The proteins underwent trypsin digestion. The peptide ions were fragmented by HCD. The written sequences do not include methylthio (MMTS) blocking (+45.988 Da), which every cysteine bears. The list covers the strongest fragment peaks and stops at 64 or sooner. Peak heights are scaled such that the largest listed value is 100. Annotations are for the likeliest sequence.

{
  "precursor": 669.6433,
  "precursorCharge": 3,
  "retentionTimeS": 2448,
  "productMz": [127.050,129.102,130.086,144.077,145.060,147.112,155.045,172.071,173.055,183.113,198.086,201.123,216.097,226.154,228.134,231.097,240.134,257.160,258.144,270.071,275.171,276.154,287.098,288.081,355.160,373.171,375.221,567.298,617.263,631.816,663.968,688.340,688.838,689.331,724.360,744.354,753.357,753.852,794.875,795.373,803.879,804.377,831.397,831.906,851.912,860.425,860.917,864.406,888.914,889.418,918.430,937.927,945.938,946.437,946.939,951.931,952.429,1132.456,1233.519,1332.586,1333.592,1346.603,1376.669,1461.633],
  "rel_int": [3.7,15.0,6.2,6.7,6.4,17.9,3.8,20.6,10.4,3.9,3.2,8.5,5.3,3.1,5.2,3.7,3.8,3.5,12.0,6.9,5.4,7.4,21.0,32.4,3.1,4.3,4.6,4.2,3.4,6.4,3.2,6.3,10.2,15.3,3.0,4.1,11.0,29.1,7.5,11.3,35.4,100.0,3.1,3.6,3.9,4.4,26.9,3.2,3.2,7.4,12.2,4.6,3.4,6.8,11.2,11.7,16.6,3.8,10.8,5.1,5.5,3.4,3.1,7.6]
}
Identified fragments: internal-SG-H2O = 127.050 | y_1-H2O = 129.102 | y_1-NH3 = 130.086 | a_2 = 144.077 | internal-SG = 145.060 | y_1 = 147.112 | b_2-NH3 = 155.045 | b_2 = 172.071 | internal-GD = 173.055 | internal-TE = 231.097 | y_2-H2O = 258.144 | b_3-NH3 = 270.071 | y_2 = 276.154 | b_3 = 287.098 | y_3 = 375.221 | y_10++ = 567.298 | y_11++ = 631.816 | p-NH3+++ = 663.968 | y_12++ = 689.331 | y_13++ = 753.852 | y_14-H2O++ = 795.373 | y_14++ = 804.377 | y_15-H2O++ = 851.912 | y_15++ = 860.917 | y_8 = 864.406 | y_16++ = 918.430 | y_17-H2O++ = 937.927 | y_17++ = 946.939
Sequence: NGDITEDELRSGTEDVQ(deam)K (confidence 80%)
Measured neutral mass: 2005.908 Da